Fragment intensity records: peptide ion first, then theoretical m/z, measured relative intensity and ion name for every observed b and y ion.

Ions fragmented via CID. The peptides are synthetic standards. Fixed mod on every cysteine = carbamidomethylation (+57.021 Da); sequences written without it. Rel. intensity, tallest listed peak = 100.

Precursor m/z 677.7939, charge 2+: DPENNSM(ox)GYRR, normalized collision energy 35
213.087 1 b2
331.220 1 y2
342.130 1 b3
393.190 1 y6++
450.211 1 y7++
456.173 1 b4
494.283 1 y3
507.233 3 y8++
551.305 1 y4
570.215 1 b5
571.754 2 y9++
620.280 100 y10++
657.247 1 b6
698.340 1 y5
785.372 1 y6
804.283 1 b7
861.304 1 b8
899.415 1 y7
1024.368 1 b9
1180.469 1 b10

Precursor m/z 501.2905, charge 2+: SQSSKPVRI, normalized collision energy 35
216.098 29 b2
242.666 1 y4++
288.203 4 y2
303.130 14 b3
306.713 2 y5++
308.158 1 b6++
350.229 1 y6++
387.271 1 y3
390.162 3 b4
393.745 45 y7++
435.743 27 b8++
457.775 4 y8++
484.324 100 y4
518.257 2 b5
612.419 14 y5
615.310 1 b6
699.451 25 y6
714.378 2 b7
786.483 59 y7
870.479 1 b8

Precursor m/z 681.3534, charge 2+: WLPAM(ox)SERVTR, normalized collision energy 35
276.167 4 y2
300.171 11 b2
330.693 2 y5++
374.209 4 y6++
375.235 11 y3
397.223 2 b3
468.261 5 b4
483.245 2 y8++
494.239 1 b8++
531.336 100 y4
531.772 100 y9++
588.314 5 y10++
594.298 2 b10++
615.296 11 b5
702.328 2 b6
747.411 8 y6
831.371 18 b7
894.446 3 y7
965.483 1 y8
987.472 6 b8
1062.536 13 y9
1086.540 3 b9
1187.588 18 b10

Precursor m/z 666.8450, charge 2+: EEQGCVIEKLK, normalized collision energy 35
259.092 6 b2
260.197 12 y2
387.151 4 b3
388.292 29 y3
444.173 2 b4
445.262 2 y7++
473.773 8 y8++
517.334 39 y4
537.250 2 b9++
537.802 100 y9++
593.792 22 b10++
602.324 39 y10++
604.203 7 b5
630.419 38 y5
703.272 4 b6
729.487 25 y6
816.356 10 b7
889.518 24 y7
945.398 17 b8
946.539 73 y8
1073.493 6 b9
1074.598 19 y9
1186.577 36 b10
1203.640 1 y10

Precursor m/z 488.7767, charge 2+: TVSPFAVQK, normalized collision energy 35
147.113 1 y1
201.123 32 b2
275.171 1 y2
288.155 13 b3
296.676 1 y5++
345.203 2 y6++
374.240 1 y3
385.208 1 b4
388.719 34 y7++
438.253 1 y8++
445.277 1 y4
532.277 1 b5
592.345 1 y5
603.314 1 b6
689.398 24 y6
702.382 1 b7
776.430 100 y7
830.441 2 b8
875.499 1 y8

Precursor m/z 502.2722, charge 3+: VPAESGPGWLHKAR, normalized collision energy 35
175.119 1 y1
197.128 5 b2
246.156 1 y2
256.159 3 y4++
268.166 2 b3
312.701 2 y5++
374.251 5 y3
397.208 4 b4
405.740 1 y6++
434.251 1 y7++
482.777 9 y8++
484.240 6 b5
511.288 16 y9++
511.310 16 y4
541.262 1 b6
554.804 22 y10++
566.283 2 b11++
619.325 18 y11++
624.394 3 y5
630.330 2 b12++
654.844 100 y12++
665.849 1 b13++
695.336 2 b8
703.370 43 y13++
810.473 1 y6
867.495 1 y7
881.415 2 b9
964.548 1 y8
994.499 1 b10
1021.569 1 y9
1108.601 1 y10
1131.558 1 b11

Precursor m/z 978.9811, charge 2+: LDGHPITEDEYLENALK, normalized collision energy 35
331.234 1 y3
423.199 28 b4
432.217 1 b8++
445.277 7 y4
520.251 4 b5
547.772 1 y9++
554.251 1 b10++
574.320 6 y5
633.336 12 b6
687.404 4 y6
692.325 1 b12++
719.359 2 y12++
734.383 3 b7
756.846 2 b13++
767.885 16 y13++
813.868 2 b14++
836.415 6 y14++
849.386 16 b15++
850.467 11 y7
863.426 9 b8
864.926 41 y15++
905.928 4 b16++
922.439 5 y16++
979.509 1 y8
1094.536 12 y9
1107.495 4 b10
1223.579 8 y10
1270.559 4 b11
1324.627 19 y11
1383.643 5 b12
1437.711 4 y12
1512.685 7 b13
1534.764 100 y13
1626.728 1 b14
1671.822 1 y14
1697.765 3 b15
1728.844 1 y15
1810.849 3 b16

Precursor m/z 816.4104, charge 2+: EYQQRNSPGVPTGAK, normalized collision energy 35
275.171 3 y3
315.184 1 y7++
376.219 2 y4
407.227 1 y9++
421.172 1 b3
464.248 1 y10++
473.272 62 y5
542.299 3 y11++
572.340 3 y6
580.278 2 b10++
606.328 2 y12++
628.805 2 b11++
629.362 4 y7
670.357 11 y13++
679.328 3 b12++
705.331 5 b5
707.839 2 b13++
726.414 32 y8
743.358 7 b14++
751.889 37 y14++
819.374 1 b6
906.406 29 b7
927.489 5 y10
1003.459 1 b8
1060.481 5 b9
1083.591 3 y11
1159.549 100 b10
1211.649 2 y12
1256.602 1 b11
1339.708 2 y13
1357.650 4 b12
1414.671 2 b13
1485.708 5 b14

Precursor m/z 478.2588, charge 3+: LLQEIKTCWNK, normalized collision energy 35
147.113 1 y1
224.121 1 y3++
227.175 69 b2
261.156 1 y2
304.136 1 y4++
354.660 4 y5++
355.234 17 b3
363.231 2 b6++
413.755 1 b7++
418.708 19 y6++
447.235 4 y3
484.277 5 b4
493.771 1 b8++
539.771 47 y8++
586.810 6 b9++
597.361 6 b5
607.266 4 y4
643.832 3 b10++
660.342 100 y10++
708.313 17 y5
725.456 1 b6
826.503 1 b7
836.408 2 y6
949.492 3 y7
986.534 1 b8
1078.535 1 y8
1172.613 1 b9